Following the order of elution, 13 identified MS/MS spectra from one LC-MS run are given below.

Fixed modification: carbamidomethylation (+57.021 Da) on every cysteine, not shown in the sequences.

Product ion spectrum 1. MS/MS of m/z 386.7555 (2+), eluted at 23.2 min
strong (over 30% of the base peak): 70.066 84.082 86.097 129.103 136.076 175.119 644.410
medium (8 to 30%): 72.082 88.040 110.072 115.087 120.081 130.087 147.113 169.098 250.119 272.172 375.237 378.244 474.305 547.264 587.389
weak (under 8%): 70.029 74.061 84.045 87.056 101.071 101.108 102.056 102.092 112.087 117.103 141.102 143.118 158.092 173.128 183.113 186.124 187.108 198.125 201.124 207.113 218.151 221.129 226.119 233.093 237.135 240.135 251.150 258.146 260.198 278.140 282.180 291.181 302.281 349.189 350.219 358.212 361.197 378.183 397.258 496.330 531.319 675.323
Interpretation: KGLVTVR
Confidence: 99%
Monoisotopic mass: 771.4967 Da; Share of listed intensity explained: 46%; Order not shown by the fragments: T5-V6
Matched peaks: 175.12 y(1) | 375.24 y(3) | 474.31 y(4) | 587.39 y(5) | 644.41 y(6) | 186.12 b(2) | 158.09 y(1)-NH3 | 358.21 y(3)-NH3 | 169.10 b(2)-NH3 | 282.18 b(3)-NH3 | 101.11 a(1) | 378.24 p-NH3 2+ | 72.08 imm. V | 74.06 imm. T | 84.08 imm. K-NH3 | 86.10 imm. L/I | 112.09 imm. R-NH3

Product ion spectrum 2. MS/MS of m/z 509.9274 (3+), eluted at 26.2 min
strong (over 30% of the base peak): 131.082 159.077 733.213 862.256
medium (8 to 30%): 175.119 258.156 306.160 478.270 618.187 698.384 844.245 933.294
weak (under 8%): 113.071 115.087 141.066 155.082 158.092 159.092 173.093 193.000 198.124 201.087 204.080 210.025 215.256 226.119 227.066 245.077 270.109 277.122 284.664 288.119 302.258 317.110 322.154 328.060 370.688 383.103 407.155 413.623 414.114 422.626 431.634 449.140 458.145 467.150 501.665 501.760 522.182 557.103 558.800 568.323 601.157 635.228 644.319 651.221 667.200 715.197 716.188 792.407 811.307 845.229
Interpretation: ADPQPQVSHPGAPAR
Confidence: 90%
Monoisotopic mass: 1526.7590 Da; Share of listed intensity explained: 15%; Order not shown by the fragments: A1-Q4, P5-V7, S8-H9, P10-A14
Matched peaks: 175.12 y(1) | 568.32 y(6) | 284.66 y(6) 2+ | 792.41 y(8) | 558.80 y(11) 2+ | 158.09 y(1)-NH3 | 501.76 y(10)-NH3 2+ | 159.08 a(2)

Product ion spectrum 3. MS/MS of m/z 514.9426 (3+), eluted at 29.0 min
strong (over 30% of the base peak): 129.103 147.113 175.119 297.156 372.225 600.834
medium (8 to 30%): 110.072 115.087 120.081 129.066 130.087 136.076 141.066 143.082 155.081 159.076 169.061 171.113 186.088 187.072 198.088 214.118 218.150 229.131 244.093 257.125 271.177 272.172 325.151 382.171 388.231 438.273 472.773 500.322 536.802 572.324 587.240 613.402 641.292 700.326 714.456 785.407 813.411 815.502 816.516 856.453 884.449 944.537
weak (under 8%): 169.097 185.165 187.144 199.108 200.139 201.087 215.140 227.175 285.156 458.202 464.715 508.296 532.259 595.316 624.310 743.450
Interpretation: EGGVGAGAETTIKPGAK
Confidence: 99%
Monoisotopic mass: 1541.8049 Da; Share of listed intensity explained: 50%; Order not shown by the fragments: E1-G2, P14-G15
Matched peaks: 147.11 y(1) | 218.15 y(2) | 372.23 y(4) | 500.32 y(5) | 613.40 y(6) | 714.46 y(7) | 815.50 y(8) | 944.54 y(9) | 472.77 y(9) 2+ | 508.30 y(10) 2+ | 536.80 y(11) 2+ | 572.32 y(12) 2+ | 600.83 y(13) 2+ | 187.07 b(2) | 244.09 b(3) | 129.10 y(1)-H2O | 130.09 y(1)-NH3 | 200.14 y(2)-H2O | 169.06 b(2)-H2O | 325.15 b(4)-H2O | 382.17 b(5)-H2O | 159.08 a(2) | 186.09 internal GAG | 214.12 internal GGV | 257.13 internal GAGA | 285.16 internal GVGA

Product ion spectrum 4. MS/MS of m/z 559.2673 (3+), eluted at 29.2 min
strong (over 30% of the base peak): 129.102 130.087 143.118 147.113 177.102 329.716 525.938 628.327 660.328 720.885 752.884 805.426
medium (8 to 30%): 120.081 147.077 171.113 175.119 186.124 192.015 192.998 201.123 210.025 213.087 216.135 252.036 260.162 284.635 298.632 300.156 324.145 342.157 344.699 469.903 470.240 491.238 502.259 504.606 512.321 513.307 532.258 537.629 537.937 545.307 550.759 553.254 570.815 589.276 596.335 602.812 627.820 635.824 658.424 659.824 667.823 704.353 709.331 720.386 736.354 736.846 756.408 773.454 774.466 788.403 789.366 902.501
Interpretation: GFHGNM(ox)NEDLRLEK
Confidence: 90%
Monoisotopic mass: 1674.7784 Da; Share of listed intensity explained: 37%; Order not shown by the fragments: G1-F2, G4-N7, L10-E13
Matched peaks: 147.11 y(1) | 658.42 y(5) | 329.72 y(5) 2+ | 773.45 y(6) | 902.50 y(7) | 667.82 y(11) 2+ | 736.35 y(12) 2+ | 491.24 y(12) 3+ | 342.16 b(3) | 129.10 y(1)-H2O | 130.09 y(1)-NH3 | 635.82 y(11)-CH4SO 2+ | 704.35 y(12)-CH4SO 2+ | 324.15 b(3)-H2O | 177.10 a(2) | 537.94 p-CH4SO 3+ | 512.32 internal LRLE | 120.08 imm. F

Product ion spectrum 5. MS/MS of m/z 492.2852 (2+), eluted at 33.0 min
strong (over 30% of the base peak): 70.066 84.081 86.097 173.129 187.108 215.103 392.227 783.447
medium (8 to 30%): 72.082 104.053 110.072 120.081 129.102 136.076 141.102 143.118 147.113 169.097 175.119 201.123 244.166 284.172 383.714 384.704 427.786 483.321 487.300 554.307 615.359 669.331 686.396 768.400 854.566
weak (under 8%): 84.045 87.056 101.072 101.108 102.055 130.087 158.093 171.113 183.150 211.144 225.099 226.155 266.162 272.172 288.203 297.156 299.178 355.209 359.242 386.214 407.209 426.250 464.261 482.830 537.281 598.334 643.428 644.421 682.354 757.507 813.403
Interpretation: SIPAQQALR
Confidence: 99%
Monoisotopic mass: 982.5560 Da; Share of listed intensity explained: 51%; Order not shown by the fragments: S1-I2
Matched peaks: 175.12 y(1) | 288.20 y(2) | 359.24 y(3) | 487.30 y(4) | 615.36 y(5) | 686.40 y(6) | 783.45 y(7) | 392.23 y(7) 2+ | 201.12 b(2) | 158.09 y(1)-NH3 | 598.33 y(5)-NH3 | 383.71 y(7)-NH3 2+ | 173.13 a(2) | 141.10 internal PA-CO | 169.10 internal PA | 183.15 internal IP-CO | 211.14 internal IP | 297.16 internal PAQ | 70.07 imm. P | 84.05 imm. Q-NH3 | 86.10 imm. L/I | 101.07 imm. Q

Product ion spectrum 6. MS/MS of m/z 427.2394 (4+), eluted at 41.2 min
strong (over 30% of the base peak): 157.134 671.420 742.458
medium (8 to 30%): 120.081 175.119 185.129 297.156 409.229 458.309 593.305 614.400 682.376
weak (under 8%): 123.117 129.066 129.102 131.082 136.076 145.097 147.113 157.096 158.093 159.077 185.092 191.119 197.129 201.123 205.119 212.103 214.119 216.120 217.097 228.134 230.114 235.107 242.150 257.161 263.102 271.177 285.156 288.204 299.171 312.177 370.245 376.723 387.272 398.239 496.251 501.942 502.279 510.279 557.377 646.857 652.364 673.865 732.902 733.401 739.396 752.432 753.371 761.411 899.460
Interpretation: LAGTAGVRVEELTPHR
Confidence: 99%
Monoisotopic mass: 1704.9271 Da; Share of listed intensity explained: 28%; Order not shown by the fragments: L1-A2, G6-L12
Matched peaks: 175.12 y(1) | 312.18 y(2) | 409.23 y(3) | 205.12 y(3) 2+ | 510.28 y(4) | 646.86 y(11) 2+ | 682.38 y(12) 2+ | 732.90 y(13) 2+ | 761.41 y(14) 2+ | 185.13 b(2) | 242.15 b(3) | 158.09 y(1)-NH3 | 673.87 y(12)-NH3 2+ | 157.13 a(2) | 212.10 internal AGT-H2O | 228.13 internal AGV | 230.11 internal AGT | 733.40 y(13) 2+ isotope

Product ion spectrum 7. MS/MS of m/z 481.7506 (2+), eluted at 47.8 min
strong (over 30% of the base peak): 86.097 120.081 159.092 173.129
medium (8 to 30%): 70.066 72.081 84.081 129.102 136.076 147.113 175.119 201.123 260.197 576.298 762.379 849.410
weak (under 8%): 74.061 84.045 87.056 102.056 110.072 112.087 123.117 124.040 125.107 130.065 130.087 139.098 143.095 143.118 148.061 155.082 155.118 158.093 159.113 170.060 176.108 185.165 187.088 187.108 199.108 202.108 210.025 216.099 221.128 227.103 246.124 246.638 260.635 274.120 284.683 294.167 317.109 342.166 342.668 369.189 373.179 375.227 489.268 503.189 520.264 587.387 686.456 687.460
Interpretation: LSWSNDLK
Confidence: 99%
Monoisotopic mass: 961.4869 Da; Share of listed intensity explained: 55%; Order not shown by the fragments: none
Matched peaks: 147.11 y(1) | 260.20 y(2) | 375.23 y(3) | 489.27 y(4) | 576.30 y(5) | 762.38 y(6) | 849.41 y(7) | 201.12 b(2) | 129.10 y(1)-H2O | 130.09 y(1)-NH3 | 373.18 y(6)-NH3 2+ | 369.19 b(3)-H2O | 173.13 a(2) | 246.12 internal SW-CO | 274.12 internal SW | 317.11 internal SND | 503.19 internal WSND | 84.08 imm. K-NH3 | 86.10 imm. L/I | 87.06 imm. N | 159.09 imm. W

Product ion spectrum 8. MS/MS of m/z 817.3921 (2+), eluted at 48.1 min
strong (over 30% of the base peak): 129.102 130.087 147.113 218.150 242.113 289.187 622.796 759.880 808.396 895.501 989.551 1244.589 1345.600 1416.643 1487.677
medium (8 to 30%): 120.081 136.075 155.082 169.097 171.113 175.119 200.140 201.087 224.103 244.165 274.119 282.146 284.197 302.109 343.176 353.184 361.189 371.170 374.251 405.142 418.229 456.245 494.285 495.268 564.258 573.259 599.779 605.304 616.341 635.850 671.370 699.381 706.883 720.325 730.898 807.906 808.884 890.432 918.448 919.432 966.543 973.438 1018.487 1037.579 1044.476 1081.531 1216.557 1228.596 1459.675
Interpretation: DWTEDRVAATAEAAK
Confidence: 99%
Monoisotopic mass: 1632.7744 Da; Share of listed intensity explained: 42%; Order not shown by the fragments: W2-D5, R6-A8
Matched peaks: 147.11 y(1) | 218.15 y(2) | 289.19 y(3) | 418.23 y(4) | 494.29 y(10) 2+ | 759.88 y(14) 2+ | 973.44 b(8) | 1044.48 b(9) | 573.26 b(10) 2+ | 1216.56 b(11) | 1345.60 b(12) | 1416.64 b(13) | 1487.68 b(14) | 129.10 y(1)-H2O | 130.09 y(1)-NH3 | 200.14 y(2)-H2O | 564.26 b(10)-H2O 2+ | 599.78 b(11)-H2O 2+ | 274.12 a(2) | 1459.68 a(14) | 808.40 p-H2O 2+ | 808.88 p-NH3 2+

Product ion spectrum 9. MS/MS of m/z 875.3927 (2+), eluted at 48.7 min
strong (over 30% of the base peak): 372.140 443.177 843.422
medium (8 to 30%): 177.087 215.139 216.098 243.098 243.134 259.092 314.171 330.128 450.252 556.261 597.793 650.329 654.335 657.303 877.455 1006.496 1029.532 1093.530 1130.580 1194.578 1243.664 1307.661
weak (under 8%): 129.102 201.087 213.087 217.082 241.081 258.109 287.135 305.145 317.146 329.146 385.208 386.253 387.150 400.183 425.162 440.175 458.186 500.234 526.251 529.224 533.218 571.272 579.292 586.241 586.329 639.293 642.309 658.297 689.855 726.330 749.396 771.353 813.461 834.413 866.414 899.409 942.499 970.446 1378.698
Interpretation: LEAADAAEGAAATDTSQTG
Confidence: 90%
Monoisotopic mass: 1748.7701 Da; Share of listed intensity explained: 13%; Order not shown by the fragments: L1-E2, G9-A10, A12-S16, T18-G19
Matched peaks: 177.09 y(2) | 305.15 y(3) | 243.13 b(2) | 314.17 b(3) | 385.21 b(4) | 500.23 b(5) | 571.27 b(6) | 642.31 b(7) | 771.35 b(8) | 899.41 b(10) | 970.45 b(11) | 287.14 y(3)-H2O | 215.14 a(2)

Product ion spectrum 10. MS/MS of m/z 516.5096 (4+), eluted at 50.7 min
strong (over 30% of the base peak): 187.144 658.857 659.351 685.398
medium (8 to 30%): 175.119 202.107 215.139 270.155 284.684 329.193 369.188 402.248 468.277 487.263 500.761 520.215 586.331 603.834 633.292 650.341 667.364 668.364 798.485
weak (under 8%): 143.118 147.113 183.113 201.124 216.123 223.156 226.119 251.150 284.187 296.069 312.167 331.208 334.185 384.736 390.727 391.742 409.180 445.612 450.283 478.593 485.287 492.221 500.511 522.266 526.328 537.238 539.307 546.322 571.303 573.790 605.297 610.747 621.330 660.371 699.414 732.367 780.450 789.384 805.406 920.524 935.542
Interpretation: M(ox)GFTDREM(ox)VALIGAHAVGR
Confidence: 90%
Monoisotopic mass: 2062.0088 Da; Share of listed intensity explained: 16%; Order not shown by the fragments: M1-F3, T4-L11, G13-A14, V17-G18
Matched peaks: 175.12 y(1) | 331.21 y(3) | 402.25 y(4) | 539.31 y(5) | 270.16 y(5) 2+ | 667.36 y(7) | 334.19 y(7) 2+ | 780.45 y(8) | 390.73 y(8) 2+ | 571.30 y(16) 3+ | 650.34 y(7)-NH3 | 633.29 b(11)-H2O 2+ | 500.51 p-CH4SO 4+ | 500.76 p-CH4SO 4+ isotope

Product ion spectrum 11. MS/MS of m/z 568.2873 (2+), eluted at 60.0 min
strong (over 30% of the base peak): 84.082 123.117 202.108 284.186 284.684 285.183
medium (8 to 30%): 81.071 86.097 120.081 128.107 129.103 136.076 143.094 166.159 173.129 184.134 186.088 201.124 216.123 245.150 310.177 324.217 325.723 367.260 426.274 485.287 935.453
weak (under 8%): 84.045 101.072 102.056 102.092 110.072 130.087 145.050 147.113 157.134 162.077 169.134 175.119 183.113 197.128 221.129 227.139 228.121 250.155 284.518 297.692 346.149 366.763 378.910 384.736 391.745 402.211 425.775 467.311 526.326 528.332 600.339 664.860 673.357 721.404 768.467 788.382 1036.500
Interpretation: VTFDSYLYK
Confidence: 99%
Monoisotopic mass: 1134.5597 Da; Share of listed intensity explained: 23%; Order not shown by the fragments: S5-L7
Matched peaks: 147.11 y(1) | 310.18 y(2) | 673.36 y(5) | 788.38 y(6) | 935.45 y(7) | 1036.50 y(8) | 201.12 b(2) | 129.10 y(1)-H2O | 130.09 y(1)-NH3 | 183.11 b(2)-H2O | 173.13 a(2) | 84.08 imm. K-NH3 | 86.10 imm. L/I | 120.08 imm. F | 136.08 imm. Y

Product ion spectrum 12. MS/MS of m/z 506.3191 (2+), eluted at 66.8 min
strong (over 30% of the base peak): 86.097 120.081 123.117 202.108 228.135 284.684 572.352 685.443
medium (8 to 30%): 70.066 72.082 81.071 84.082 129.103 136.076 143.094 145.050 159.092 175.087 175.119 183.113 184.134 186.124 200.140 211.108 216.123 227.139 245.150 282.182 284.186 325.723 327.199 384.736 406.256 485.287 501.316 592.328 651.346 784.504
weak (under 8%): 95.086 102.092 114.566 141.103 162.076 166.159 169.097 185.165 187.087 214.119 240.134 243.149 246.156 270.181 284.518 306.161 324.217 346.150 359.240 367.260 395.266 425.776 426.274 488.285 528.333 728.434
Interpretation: LNVLANVLR
Confidence: 99%
Monoisotopic mass: 1010.6237 Da; Share of listed intensity explained: 27%; Order not shown by the fragments: L1-N2, N6-L8
Matched peaks: 175.12 y(1) | 501.32 y(4) | 572.35 y(5) | 685.44 y(6) | 784.50 y(7) | 228.14 b(2) | 327.20 b(3) | 211.11 b(2)-NH3 | 200.14 a(2) | 72.08 imm. V | 86.10 imm. L/I

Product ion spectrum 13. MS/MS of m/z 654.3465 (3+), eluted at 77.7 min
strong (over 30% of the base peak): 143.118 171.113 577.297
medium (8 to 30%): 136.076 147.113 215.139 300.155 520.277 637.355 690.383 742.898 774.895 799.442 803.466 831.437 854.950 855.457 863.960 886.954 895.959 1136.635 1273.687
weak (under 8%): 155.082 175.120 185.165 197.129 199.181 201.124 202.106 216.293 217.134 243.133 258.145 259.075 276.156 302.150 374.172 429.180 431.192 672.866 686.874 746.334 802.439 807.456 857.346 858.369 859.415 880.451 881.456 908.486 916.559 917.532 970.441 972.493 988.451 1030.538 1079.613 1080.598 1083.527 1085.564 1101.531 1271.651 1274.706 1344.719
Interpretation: GLEIGM(ox)AHGYLLLGPFEK
Confidence: 99%
Monoisotopic mass: 1960.0128 Da; Share of listed intensity explained: 78%; Order not shown by the fragments: G1-L2, G5-M6, P15-F16
Matched peaks: 147.11 y(1) | 276.16 y(2) | 520.28 y(4) | 577.30 y(5) | 690.38 y(6) | 803.47 y(7) | 916.56 y(8) | 1079.61 y(9) | 1136.64 y(10) | 1273.69 y(11) | 637.36 y(11) 2+ | 1344.72 y(12) | 672.87 y(12) 2+ | 774.90 y(14) 2+ | 831.44 y(15) 2+ | 895.96 y(16) 2+ | 171.11 b(2) | 300.16 b(3) | 1271.65 b(12) | 258.15 y(2)-H2O | 742.90 y(14)-CH4SO 2+ | 799.44 y(15)-CH4SO 2+ | 863.96 y(16)-CH4SO 2+ | 886.95 y(16)-H2O 2+ | 143.12 a(2) | 155.08 internal GP | 215.14 internal LE-CO | 243.13 internal LE | 302.15 internal GPF | 374.17 internal PFE | 431.19 internal GPFE | 136.08 imm. Y

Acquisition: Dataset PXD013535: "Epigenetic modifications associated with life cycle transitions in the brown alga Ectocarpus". Organism: Ectocarpus siliculosus. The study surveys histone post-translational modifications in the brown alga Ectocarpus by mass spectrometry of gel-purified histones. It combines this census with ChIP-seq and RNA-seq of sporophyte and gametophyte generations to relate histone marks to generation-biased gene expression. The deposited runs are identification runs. Experimental condition: strain: Ec32; material: histones from isolated nuclei; extract: acid-extracted histones, SDS-PAGE gel band, protease digest. Digest: trypsin. Measured on Q Exactive HF-X (HCD).